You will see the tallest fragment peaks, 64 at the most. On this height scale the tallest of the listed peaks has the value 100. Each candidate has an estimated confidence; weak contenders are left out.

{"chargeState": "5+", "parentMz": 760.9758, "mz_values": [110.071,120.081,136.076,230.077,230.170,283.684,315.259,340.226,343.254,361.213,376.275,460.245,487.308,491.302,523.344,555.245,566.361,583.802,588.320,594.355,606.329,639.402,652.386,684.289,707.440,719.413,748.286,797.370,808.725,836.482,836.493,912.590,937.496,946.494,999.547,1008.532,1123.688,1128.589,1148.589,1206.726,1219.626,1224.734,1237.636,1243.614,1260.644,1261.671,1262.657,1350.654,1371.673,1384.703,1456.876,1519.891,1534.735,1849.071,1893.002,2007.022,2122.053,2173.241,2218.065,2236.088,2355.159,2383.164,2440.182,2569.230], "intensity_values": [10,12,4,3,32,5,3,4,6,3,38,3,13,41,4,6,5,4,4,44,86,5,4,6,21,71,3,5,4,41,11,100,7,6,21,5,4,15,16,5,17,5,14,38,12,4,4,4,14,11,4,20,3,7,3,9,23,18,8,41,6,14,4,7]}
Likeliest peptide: (+229.16)-INHLEYEDQYK(+229.16)DDNFGEGNDGGILDDK(+229.16)
ID confidence: 99%
Also possible: none found
Modifications: a TMT 6/10/11-plex tag on the N-terminus, a TMT 6/10/11-plex tag on K11 and a TMT 6/10/11-plex tag on K27
Calculated monoisotopic mass: 3799.8422 Da
Precursor mass error: +0.1 ppm
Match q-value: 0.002
Taxon: Homo sapiens
Measured neutral mass: 3799.843 Da
Order not fixed by the main ion series: N2-H3, G18-I23
Peak assignments: H immonium 110.071, F immonium 120.081, Y immonium 136.076, int(DN) 230.077, whole tag 230.170, a1 315.259, b1 343.254, y1 376.275, y2 491.302, a3 566.361, y3-18 588.320, b3 594.355, y3 606.329, b4 707.440, y4 719.413, b5 836.482, b11-18^2 937.496, b11^2 946.494, b6 999.547, b7 1128.589, b8 1243.614, b9 1371.673, b10 1534.735, b12 2007.022, b13 2122.053, b14-18 2218.065, b14 2236.088, a15 2355.159, b15 2383.164, b16 2440.182, b17 2569.230

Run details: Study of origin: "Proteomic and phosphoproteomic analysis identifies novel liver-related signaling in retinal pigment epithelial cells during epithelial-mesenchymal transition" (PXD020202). Organism of origin: Homo sapiens. Conditions of this sample: strain: hiPSC-derived retinal pigment epithelium (from IMR-90 fibroblast iPSCs); material: cells. The digestion used trypsin. The experiment used Q Exactive as its mass spectrometer. Peaks come from MaxQuant's processed lists, in which most multiply charged fragments are given as 1+.